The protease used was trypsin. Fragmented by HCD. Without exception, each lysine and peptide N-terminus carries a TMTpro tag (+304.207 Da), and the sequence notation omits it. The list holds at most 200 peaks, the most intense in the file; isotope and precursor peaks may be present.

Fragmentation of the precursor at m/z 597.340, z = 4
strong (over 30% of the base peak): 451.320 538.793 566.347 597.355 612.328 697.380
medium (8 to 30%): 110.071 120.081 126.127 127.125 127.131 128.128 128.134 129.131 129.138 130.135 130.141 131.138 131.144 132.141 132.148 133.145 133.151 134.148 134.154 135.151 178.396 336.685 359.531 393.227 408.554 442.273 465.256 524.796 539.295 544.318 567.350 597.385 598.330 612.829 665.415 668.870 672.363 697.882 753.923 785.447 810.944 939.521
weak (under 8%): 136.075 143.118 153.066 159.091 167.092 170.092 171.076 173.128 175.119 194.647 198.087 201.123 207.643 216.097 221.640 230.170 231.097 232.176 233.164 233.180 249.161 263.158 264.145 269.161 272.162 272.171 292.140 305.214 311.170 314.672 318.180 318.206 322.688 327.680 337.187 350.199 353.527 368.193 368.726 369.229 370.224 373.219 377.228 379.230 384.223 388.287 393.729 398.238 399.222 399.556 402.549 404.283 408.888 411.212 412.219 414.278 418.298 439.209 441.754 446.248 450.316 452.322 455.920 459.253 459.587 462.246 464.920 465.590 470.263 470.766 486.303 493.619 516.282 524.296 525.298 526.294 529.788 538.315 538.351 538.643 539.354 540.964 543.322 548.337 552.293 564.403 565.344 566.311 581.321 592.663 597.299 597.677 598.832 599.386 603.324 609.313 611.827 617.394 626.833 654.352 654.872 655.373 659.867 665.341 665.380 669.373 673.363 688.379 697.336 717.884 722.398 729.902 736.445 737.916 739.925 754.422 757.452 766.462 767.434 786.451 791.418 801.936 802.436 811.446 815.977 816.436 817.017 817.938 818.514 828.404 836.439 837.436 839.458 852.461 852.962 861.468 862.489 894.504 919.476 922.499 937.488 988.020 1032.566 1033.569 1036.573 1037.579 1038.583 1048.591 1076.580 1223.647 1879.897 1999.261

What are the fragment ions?
110.07 -> immonium H | 120.08 -> immonium F | 126.13 -> reporter ion | 127.13 -> reporter ion | 127.13 -> reporter ion | 128.13 -> reporter ion | 128.13 -> reporter ion | 129.13 -> reporter ion | 129.14 -> reporter ion | 130.14 -> reporter ion | 130.14 -> reporter ion | 131.14 -> reporter ion | 131.14 -> reporter ion | 132.14 -> reporter ion | 132.15 -> reporter ion | 133.15 -> reporter ion | 133.15 -> reporter ion | 134.15 -> reporter ion | 134.15 -> reporter ion | 135.15 -> reporter ion | 173.13 -> internal TV-28 | 198.09 -> internal NT-18 | 201.12 -> internal TV | 216.10 -> internal NT | 221.64 -> b1^2 | 231.10 -> internal TE | 263.16 -> b2-18^2 | 272.16 -> b2^2 | 292.14 -> internal PGH | 305.21 -> intact tag | 318.18 -> internal FIG | 327.68 -> b3-18^2 | 336.69 -> b3^2 | 337.19 -> b3^2 13C | 359.53 -> b7^3 | 384.22 -> b4-18^2 | 393.23 -> b4^2 | 393.73 -> b4^2 13C | 398.24 -> internal IGLN | 408.55 -> b8^3 | 408.89 -> b8^3 13C | 414.28 -> a1 | 439.21 -> internal PGHF | 441.75 -> b5^2 | 442.27 -> b1 | 446.25 -> b9^3 | 451.32 -> y1 | 452.32 -> y1 13C | 465.26 -> b10^3 | 465.59 -> b10^3 13C | 470.26 -> b6^2 | 470.77 -> b6^2 13C | 529.79 -> b7-18^2 | 538.79 -> b7^2 | 539.30 -> b7^2 13C | 540.96 -> b12^3 | 543.32 -> b2 | 548.34 -> y2-18 | 552.29 -> internal PGHFI | 566.35 -> y2 | 567.35 -> y2 13C | 603.32 -> b8-18^2 | 609.31 -> internal PGHFIG | 612.33 -> b8^2 | 612.83 -> b8^2 13C | 654.35 -> b3-18 | 659.87 -> b9-18^2 | 665.42 -> y3 | 668.87 -> b9^2 | 669.37 -> b9^2 13C | 672.36 -> b3 | 673.36 -> b3 13C | 688.38 -> b10-18^2 | 697.38 -> b10^2 | 697.88 -> b10^2 13C | 753.92 -> b11^2 | 754.42 -> b11^2 13C | 757.45 -> a4 | 766.46 -> y4 | 767.43 -> b4-18 | 785.45 -> b4 | 786.45 -> b4 13C | 801.94 -> b12-18^2 | 802.44 -> b12-18^2 13C | 810.94 -> b12^2 | 811.45 -> b12^2 13C | 852.46 -> b13-18^2 | 852.96 -> b13-18^2 13C | 861.47 -> b13^2 | 862.49 -> y5-18 | 939.52 -> b6 | 1048.59 -> a7 | 1076.58 -> b7 | 1223.65 -> b8

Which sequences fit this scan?
HTELPGHFIGLNTVDK, probability 99%

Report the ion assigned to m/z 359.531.
The peak at m/z 359.531 comes from b7^3, that is, the first 7 residues (HTELPGH), charge 3+.

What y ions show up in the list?
y1, y2, y3 and y4.